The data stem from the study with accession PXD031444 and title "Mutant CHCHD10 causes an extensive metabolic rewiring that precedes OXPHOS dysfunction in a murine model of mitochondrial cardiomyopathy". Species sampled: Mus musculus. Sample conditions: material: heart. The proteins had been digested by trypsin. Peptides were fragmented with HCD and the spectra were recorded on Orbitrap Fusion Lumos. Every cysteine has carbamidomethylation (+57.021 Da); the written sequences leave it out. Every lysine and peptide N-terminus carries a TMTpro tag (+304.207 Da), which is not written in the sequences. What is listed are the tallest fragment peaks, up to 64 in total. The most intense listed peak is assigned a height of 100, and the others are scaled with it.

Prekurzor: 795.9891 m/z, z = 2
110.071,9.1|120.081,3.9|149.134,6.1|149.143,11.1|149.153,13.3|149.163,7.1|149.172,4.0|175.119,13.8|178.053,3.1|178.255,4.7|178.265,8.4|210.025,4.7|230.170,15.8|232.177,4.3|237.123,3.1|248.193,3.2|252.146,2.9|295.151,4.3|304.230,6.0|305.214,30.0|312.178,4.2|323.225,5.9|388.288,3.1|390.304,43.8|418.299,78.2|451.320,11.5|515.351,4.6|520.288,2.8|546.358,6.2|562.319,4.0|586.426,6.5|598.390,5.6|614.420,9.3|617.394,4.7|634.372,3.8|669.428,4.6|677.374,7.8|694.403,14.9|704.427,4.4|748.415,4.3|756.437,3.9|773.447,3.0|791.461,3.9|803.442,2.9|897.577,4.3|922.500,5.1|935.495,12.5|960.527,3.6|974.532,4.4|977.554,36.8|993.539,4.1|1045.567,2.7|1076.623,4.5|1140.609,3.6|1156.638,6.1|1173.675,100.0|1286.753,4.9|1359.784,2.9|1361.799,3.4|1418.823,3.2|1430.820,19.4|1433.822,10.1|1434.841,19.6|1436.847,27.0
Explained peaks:
175.119: y1
312.178: y2
694.403: y6
977.554: y9
1076.623: y10
1173.675: y11
418.299: b1
515.351: b2
614.420: b3
897.577: b6
295.151: y2-NH3
677.374: y6-NH3
960.527: y9-NH3
1156.638: y11-NH3
390.304: a1
586.426: a3
520.288: int(PATIH)
110.071: imm. H
305.214: tag ion
Best hit: LPVPSVPATIHR 99%
Chemical formula: C67[13C]7H124N18[15N]2O18 | Monoisotopic mass: 1589.9578 Da | Precursor error: +3.7 ppm | Share of listed intensity explained: 56% | Backbone bonds with an ion: 6 of 11 | Protein match: Carnitine O-palmitoyltransferase 1, muscle isoform (Cpt1b, Q924X2) | Location: 176-187 | Organism: Mus musculus | Stretches of unproven order: P4-V6, P7-I10